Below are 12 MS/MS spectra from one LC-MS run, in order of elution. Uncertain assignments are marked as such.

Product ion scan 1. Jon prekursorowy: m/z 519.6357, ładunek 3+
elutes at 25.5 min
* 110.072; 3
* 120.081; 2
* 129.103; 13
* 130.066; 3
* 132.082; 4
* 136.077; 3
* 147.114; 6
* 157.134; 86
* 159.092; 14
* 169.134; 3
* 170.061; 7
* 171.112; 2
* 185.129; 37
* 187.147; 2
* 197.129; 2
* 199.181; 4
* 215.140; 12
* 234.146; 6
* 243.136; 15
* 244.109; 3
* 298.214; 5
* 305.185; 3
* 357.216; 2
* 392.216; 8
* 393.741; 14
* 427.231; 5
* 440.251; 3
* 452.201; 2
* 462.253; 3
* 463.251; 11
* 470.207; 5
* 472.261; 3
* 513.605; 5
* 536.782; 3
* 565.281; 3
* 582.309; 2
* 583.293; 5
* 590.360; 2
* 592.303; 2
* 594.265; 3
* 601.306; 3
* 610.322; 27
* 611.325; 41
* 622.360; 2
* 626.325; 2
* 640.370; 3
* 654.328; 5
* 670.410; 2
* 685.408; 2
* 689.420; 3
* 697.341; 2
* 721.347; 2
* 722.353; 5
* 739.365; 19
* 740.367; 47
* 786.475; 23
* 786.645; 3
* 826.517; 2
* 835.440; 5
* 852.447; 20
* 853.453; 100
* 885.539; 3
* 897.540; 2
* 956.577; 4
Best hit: WGAATLAVPVKDTVK selected as M+1
Certainty: 0.90
Explained intensity: 14%; Order not shown by the fragments: A3-L6, D12-V14
Peak annotations: y1-18 129.103; y1 147.114; immonium W 159.092; b2 244.109; y7^2 393.741; y4 462.253; b6-18 582.309; y5 590.360; y14^2 685.408; y6 689.420; y7 786.475; y8 885.539; y9 956.577

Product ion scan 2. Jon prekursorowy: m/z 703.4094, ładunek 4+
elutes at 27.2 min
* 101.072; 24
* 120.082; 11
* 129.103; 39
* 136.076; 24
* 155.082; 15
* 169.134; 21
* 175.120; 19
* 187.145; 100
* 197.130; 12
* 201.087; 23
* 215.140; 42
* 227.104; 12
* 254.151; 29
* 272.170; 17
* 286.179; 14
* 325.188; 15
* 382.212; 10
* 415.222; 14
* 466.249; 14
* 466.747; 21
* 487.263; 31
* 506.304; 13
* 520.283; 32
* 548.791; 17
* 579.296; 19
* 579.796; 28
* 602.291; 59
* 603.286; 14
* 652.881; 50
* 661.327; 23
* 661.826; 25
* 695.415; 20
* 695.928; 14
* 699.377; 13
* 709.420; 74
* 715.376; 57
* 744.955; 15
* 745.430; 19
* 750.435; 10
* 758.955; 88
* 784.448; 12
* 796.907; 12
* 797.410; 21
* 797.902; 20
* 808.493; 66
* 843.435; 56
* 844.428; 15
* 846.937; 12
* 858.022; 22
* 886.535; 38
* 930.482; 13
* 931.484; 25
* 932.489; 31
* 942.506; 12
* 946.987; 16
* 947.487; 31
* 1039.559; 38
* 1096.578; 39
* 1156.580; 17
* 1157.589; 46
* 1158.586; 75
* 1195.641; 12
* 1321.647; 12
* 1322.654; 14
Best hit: no reliable match

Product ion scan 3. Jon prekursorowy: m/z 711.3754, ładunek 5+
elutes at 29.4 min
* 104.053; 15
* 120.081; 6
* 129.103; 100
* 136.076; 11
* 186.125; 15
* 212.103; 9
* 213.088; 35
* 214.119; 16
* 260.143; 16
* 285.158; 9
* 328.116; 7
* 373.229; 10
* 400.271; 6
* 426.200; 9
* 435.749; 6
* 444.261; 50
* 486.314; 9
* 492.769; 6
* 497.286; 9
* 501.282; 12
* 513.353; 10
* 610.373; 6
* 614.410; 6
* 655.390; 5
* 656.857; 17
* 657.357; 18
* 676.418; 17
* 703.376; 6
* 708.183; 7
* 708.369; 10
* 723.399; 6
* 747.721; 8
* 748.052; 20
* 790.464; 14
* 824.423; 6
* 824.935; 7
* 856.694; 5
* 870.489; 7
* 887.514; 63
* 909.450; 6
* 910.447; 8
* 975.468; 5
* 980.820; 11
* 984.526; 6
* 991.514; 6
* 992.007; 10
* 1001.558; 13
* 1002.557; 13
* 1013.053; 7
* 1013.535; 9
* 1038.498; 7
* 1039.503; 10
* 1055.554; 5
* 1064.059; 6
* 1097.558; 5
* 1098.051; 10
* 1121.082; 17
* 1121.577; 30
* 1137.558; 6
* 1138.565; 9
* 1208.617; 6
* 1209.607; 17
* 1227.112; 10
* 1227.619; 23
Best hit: ERILKPLDLFEQFKGATTDPDVNPNYIRPK, carrying a potassium ion in place of a proton (+37.956 Da) at an undetermined site
Certainty: 0.40
Peak annotations: immonium F 120.081; y1-18 129.103; immonium Y 136.076; internal DPD 328.116; y3 400.271; internal PDVN 426.200; b7-18^2 435.749; y7^2 444.261; y8-17^2 492.769; y8^2 501.282; y4 513.353; y11^2 656.857; y11^2+i 657.357; y5 676.418; b19^3 747.721; b19^3+i 748.052; y6 790.464; y7 887.514; y8-17 984.526; y8 1001.558; y8+i 1002.557; b19^2 1121.082; b19^2+i 1121.577; b21^2 1227.112; b21^2+i 1227.619

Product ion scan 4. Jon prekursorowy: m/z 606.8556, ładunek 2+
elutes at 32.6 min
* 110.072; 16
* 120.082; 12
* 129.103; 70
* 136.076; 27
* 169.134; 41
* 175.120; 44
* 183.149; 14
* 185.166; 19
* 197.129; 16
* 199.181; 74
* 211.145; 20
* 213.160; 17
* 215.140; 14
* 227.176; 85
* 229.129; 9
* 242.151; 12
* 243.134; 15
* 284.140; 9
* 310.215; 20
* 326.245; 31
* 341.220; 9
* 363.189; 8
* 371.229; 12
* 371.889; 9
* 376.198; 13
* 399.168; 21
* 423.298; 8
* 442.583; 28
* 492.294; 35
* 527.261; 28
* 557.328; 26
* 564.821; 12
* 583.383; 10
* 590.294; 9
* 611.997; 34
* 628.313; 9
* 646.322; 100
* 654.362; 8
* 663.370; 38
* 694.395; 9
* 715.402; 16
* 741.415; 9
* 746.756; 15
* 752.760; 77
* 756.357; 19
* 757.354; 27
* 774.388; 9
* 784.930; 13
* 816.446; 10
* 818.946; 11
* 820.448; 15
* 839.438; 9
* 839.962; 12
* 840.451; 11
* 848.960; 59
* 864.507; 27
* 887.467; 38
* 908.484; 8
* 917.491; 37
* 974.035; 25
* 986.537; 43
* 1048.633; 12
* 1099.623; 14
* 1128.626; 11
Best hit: LLVIQPWDKT
Certainty: 0.99
Explained intensity: 33%; Specificity: one end was not made by the enzyme; Order not shown by the fragments: P6-W7, D8-T10
Peak annotations: a2 199.181; b2 227.176; b3 326.245; internal VIQ 341.220; y3 363.189; internal PWD 399.168; internal PWDK 527.261; y5-18 628.313; y5 646.322; y6-17 757.354; y6 774.388; y7 887.467; y8 986.537; y9 1099.623

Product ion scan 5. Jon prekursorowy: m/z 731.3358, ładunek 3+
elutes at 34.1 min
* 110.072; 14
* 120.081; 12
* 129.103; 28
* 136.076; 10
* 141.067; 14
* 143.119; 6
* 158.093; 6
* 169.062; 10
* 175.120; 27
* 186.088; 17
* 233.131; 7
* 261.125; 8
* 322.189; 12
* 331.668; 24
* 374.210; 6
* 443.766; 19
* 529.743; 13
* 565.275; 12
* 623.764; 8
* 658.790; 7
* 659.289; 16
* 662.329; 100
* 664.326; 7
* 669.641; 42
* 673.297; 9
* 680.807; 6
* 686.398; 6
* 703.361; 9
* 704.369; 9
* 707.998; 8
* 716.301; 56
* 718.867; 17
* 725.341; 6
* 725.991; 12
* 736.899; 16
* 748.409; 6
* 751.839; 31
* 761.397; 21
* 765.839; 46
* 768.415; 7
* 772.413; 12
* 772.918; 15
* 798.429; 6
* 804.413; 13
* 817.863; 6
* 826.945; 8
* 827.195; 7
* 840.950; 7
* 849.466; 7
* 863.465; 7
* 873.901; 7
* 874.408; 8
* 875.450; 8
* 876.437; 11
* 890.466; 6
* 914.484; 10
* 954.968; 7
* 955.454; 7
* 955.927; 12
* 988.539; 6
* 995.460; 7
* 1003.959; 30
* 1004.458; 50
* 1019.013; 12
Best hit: ANPYIFWKEEDVPGGFER + a potassium ion in place of a proton (+37.956 Da) (site open)
Certainty: 0.40
Peak annotations: immonium F 120.081; immonium Y 136.076; a2 158.093; b2-17 169.062; y1 175.120; b2 186.088; internal PY-28 233.131; internal PY 261.125; y6^2 331.668; internal PYI 374.210; y5 565.275; b10^2 658.790; y6 662.329; y16^3 669.641; b11^2 716.301; y7 761.397; b12^2 765.839; y14^2 873.901; y14^2+i 874.408; y16^2 1003.959; y16^2+i 1004.458

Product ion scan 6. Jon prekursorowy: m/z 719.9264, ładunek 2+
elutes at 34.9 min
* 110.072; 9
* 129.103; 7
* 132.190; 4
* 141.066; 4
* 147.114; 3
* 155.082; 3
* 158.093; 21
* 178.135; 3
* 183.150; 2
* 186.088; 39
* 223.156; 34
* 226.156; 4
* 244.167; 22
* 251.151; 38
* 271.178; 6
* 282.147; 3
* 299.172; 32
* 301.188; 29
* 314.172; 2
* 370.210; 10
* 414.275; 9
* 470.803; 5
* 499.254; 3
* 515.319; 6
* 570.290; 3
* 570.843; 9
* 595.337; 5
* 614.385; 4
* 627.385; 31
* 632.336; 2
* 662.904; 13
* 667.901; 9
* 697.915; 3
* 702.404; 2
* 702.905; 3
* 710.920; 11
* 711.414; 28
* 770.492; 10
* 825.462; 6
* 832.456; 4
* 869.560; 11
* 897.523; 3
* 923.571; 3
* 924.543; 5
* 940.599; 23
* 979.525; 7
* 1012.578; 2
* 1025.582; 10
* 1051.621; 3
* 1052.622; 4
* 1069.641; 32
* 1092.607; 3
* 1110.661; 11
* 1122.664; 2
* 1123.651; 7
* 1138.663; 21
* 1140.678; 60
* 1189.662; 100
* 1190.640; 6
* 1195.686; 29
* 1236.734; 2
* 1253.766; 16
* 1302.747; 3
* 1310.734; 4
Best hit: NALAEAVRVTLGPK
Certainty: 0.99
Explained intensity: 69%; Specificity: one end was not made by the enzyme; Order not shown by the fragments: none
Peak annotations: y1-18 129.103; y1 147.114; internal GP 155.082; a2 158.093; b2 186.088; y2-18 226.156; y2 244.167; a3 271.178; b3-17 282.147; b3 299.172; y3 301.188; internal LAE 314.172; b4 370.210; y4 414.275; y9^2 470.803; b5 499.254; y5 515.319; b6 570.290; y11^2 570.843; y6 614.385; y12^2 627.385; y13^2 662.904; precursor-18^2 710.920; precursor-17^2 711.414; y7 770.492; b8 825.462; y8 869.560; y9-17 923.571; y9 940.599; b10 1025.582; y10-18 1051.621; y10-17 1052.622; y10 1069.641; a11 1110.661; y11-18 1122.664; y11-17 1123.651; b11 1138.663; y11 1140.678; b12 1195.686; y12-17 1236.734; y12 1253.766

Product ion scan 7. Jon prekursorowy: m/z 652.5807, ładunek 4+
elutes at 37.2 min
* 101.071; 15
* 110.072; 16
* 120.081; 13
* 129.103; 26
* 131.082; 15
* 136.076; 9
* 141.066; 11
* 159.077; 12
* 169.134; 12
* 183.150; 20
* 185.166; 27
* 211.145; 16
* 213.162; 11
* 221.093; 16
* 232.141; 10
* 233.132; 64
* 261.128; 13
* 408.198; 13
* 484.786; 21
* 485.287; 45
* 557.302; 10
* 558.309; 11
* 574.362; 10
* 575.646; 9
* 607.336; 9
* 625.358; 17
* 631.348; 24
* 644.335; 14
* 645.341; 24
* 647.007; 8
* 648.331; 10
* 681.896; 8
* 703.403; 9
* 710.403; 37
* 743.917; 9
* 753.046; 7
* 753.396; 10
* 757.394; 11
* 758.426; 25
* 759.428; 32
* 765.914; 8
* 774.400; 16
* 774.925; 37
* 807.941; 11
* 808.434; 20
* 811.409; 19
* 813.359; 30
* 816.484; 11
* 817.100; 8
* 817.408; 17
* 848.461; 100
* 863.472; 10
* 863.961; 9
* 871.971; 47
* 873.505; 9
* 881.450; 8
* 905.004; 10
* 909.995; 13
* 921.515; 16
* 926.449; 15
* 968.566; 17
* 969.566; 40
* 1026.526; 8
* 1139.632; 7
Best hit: no confident match

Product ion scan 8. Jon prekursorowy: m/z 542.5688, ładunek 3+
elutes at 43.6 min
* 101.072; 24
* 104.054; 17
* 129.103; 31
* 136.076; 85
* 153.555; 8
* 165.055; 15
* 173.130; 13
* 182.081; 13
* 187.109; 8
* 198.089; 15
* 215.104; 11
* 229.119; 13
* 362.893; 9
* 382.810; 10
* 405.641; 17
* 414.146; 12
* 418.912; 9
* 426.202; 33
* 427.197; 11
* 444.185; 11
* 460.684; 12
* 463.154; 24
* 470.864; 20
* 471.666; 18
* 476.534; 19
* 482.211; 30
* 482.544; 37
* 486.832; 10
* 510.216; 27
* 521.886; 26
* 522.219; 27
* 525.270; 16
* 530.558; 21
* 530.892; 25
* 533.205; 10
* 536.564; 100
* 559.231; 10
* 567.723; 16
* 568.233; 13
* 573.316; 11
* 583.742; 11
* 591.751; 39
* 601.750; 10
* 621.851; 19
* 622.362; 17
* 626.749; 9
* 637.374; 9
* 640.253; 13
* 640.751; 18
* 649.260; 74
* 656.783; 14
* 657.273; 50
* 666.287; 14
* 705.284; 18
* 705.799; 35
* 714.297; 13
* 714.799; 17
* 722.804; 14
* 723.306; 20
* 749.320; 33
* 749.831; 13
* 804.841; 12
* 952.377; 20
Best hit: QSIDVMDDFLKNY plus a calcium ion in place of two protons (+37.947 Da), site not determined
Certainty: 0.90
Peak annotations: a1 101.072; immonium M 104.054; immonium Y 136.076; y1 182.081; internal DV-28 187.109; b2-18 198.089; internal DV 215.104; internal ID 229.119; b4-18 426.202; b5-18 525.270; y8-18^2 533.205; precursor-18^3 536.564; y9^2 591.751; y10-18^2 640.253; y10-17^2 640.751; y10^2 649.260; b11-18^2 656.783; b11-17^2 657.273; y11^2 705.799; b12-17^2 714.297; b12-17^2+i 714.799; b12^2 722.804; b12^2+i 723.306; y12^2 749.320; y7 952.377

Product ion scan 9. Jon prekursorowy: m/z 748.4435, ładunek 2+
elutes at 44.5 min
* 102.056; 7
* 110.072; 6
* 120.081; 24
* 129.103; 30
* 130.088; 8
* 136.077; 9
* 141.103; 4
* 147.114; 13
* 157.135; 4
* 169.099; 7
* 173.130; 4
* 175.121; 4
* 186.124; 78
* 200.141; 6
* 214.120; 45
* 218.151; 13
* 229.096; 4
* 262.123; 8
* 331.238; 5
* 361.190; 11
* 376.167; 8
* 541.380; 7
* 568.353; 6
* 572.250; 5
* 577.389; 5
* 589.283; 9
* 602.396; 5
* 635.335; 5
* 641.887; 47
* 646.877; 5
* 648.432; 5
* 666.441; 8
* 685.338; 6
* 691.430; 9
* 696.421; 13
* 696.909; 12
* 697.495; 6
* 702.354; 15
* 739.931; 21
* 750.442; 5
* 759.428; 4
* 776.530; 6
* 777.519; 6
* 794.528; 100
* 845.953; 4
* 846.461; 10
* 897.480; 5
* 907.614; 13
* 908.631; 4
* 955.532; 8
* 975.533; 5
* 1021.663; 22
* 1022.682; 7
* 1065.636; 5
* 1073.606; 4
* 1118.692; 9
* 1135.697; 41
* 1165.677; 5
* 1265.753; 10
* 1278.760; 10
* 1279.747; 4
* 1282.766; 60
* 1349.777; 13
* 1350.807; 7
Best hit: NVFNNIPRPLLAK
Certainty: 0.99
Explained intensity: 78%; Specificity: one end was not made by the enzyme; Order not shown by the fragments: P7-R8, P9-L10
Peak annotations: immonium F 120.081; y1-18 129.103; y1-17 130.088; y1 147.114; a2 186.124; y2-18 200.141; b2 214.120; y2 218.151; internal NN 229.096; y3 331.238; b3 361.190; internal FNN 376.167; y5 541.380; y10^2 568.353; b5-17 572.250; internal PRPLL 577.389; b5 589.283; y11^2 641.887; b6-17 685.338; y12^2 691.430; b6 702.354; precursor-17^2 739.931; y7 794.528; y8 907.614; b8 955.532; y9 1021.663; y10-17 1118.692; y10 1135.697; b10 1165.677; y11-17 1265.753; b11 1278.760; y11 1282.766; b12 1349.777

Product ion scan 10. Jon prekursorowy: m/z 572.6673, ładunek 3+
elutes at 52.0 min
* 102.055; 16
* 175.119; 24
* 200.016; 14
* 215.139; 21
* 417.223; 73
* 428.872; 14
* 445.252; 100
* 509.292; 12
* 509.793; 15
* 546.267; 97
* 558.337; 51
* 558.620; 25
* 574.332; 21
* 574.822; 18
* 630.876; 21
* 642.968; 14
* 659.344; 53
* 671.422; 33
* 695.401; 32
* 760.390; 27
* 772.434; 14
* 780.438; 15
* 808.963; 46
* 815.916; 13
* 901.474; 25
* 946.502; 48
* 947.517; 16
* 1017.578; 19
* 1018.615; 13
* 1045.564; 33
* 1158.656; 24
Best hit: no confident match

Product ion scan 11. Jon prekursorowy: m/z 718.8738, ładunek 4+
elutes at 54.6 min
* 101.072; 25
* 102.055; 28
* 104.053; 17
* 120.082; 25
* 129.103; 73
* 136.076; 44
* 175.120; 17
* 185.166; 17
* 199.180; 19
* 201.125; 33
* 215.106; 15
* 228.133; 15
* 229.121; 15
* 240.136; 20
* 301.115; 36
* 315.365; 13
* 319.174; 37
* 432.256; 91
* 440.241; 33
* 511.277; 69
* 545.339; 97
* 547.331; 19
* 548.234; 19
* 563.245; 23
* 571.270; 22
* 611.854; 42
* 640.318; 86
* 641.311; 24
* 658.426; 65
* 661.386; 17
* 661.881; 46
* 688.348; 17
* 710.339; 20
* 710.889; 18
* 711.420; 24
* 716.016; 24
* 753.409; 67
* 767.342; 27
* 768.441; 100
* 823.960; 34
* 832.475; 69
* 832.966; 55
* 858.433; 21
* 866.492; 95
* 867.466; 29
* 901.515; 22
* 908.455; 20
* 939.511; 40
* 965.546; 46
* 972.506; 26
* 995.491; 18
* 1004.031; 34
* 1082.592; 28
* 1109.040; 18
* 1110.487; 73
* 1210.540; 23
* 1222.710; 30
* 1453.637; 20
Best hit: YN(deam)GQVFGVEDVQDVVEKVLIEAGHAR
Certainty: 0.90
Explained intensity: 55%; Order not shown by the fragments: Y1-V5, F6-G7, D13-V14, G23-A25
Peak annotations: immonium Q 101.072; immonium E 102.055; immonium F 120.082; immonium Y 136.076; y1 175.120; internal VE-28 201.125; internal DV 215.106; internal VE 229.121; internal N(deam)GQ 301.115; y4 440.241; y5 511.277; y10^2 547.331; b5 563.245; y11^2 611.854; y6 640.318; y12^2 661.386; y7 753.409; b7 767.342; y14^2 768.441; y15-17^2 823.960; y15^2 832.475; y8 866.492; y17^2 939.511; y9 965.546; b18-17^2 995.491; y18^2 1004.031; b10 1110.487; y11 1222.710

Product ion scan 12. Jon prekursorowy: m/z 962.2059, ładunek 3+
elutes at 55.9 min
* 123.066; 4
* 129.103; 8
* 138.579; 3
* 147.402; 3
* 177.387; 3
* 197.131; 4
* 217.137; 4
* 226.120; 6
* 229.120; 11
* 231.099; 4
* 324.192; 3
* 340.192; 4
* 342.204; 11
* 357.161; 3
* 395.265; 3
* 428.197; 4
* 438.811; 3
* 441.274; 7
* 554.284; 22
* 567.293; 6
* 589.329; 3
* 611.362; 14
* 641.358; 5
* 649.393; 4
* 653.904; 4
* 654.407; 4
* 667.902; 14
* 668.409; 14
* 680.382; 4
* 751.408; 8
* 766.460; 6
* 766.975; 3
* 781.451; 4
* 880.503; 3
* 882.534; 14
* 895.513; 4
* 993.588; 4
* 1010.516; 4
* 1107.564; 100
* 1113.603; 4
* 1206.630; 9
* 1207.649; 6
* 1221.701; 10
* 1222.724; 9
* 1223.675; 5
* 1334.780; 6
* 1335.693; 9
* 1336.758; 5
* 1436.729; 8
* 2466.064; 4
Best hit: EVLVAEKIPLELLTEVPQMALTSGFR selected as M+1
Certainty: 0.99
Explained intensity: 78%; Order not shown by the fragments: E1-V2, A5-E6, K7-I8, P9-E11, Q18-M19, T22-R26
Peak annotations: internal VP 197.131; internal PQ 226.120; b2 229.120; internal TE 231.099; b3-18 324.192; internal PLE 340.192; b3 342.204; internal PQM 357.161; internal PQMA 428.197; b4 441.274; y10^2 554.284; y5 567.293; b11^2 611.362; b6 641.358; b12^2 667.902; b12^2+i 668.409; y6 680.382; y7 751.408; b14-17^2 766.460; b16-17^2 880.503; b8 882.534; y9 1010.516; y10 1107.564; y20-17^2 1113.603; y11 1206.630; b11 1221.701; b12 1334.780; y12 1335.693; y13 1436.729

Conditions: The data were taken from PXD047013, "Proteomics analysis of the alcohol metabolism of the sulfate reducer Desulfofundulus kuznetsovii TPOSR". The origin of the sample is Desulfofundulus sp. TPOSR. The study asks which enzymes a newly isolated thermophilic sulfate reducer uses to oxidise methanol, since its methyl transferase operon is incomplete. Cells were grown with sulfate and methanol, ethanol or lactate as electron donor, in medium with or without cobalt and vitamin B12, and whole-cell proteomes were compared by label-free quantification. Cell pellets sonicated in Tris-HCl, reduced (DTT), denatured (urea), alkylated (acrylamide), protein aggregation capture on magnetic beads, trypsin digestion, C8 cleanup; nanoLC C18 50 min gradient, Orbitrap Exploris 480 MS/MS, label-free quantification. The sample: strain: TPOSR (DSM 110707); genome: GCF_011393055.1; material: cells; treatment: lactate (20 mM) as electron donor; time: mid-exponential phase. Peptides were produced with trypsin as the protease. Run on Orbitrap Exploris 480, fragmented with HCD.